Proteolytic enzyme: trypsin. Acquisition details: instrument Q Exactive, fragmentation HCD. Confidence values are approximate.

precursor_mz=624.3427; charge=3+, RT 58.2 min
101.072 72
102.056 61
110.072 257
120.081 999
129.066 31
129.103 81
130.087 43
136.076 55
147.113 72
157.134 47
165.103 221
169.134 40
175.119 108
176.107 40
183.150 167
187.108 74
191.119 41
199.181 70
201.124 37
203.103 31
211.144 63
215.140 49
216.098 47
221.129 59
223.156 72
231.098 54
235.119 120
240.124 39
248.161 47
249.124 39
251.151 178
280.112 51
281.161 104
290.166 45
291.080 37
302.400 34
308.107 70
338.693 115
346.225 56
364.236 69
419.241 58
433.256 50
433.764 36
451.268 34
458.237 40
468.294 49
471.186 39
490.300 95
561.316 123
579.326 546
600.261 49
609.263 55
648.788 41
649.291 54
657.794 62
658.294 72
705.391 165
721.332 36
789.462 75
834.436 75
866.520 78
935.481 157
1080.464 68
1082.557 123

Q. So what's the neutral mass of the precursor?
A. The calculation (m/z − 1.00728) × 3 returns 1870.006 Da.

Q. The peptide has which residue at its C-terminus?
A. Residue: lysine (K).

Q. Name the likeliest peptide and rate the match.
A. HLLSQPLFTESQK[GG]TK (secure, 99%)

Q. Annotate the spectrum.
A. imm F 120.081, b5 579.326, imm H 110.072, b2 251.151, internal PL-CO 183.150, y5 705.391, y7 935.481, y8 1082.557, b5-H2O 561.316, b6++ 338.693, b5-H2O++ 281.161, y3 490.300, y1-H2O 129.103, b7 789.462, y6 834.436, a2 223.156, imm Q 101.072, y1 147.113, b3 364.236, internal PL 211.144, imm E 102.056, internal FT-CO 221.129, b3-H2O 346.225, internal TE 231.098, b4-H2O 433.256, y2 248.161, internal SQ 216.098, b5++ 290.166, y1-NH3 130.087, internal SQK[GG] 458.237, internal FT 249.124, internal LS 201.124, b4 451.268, internal TE-CO 203.103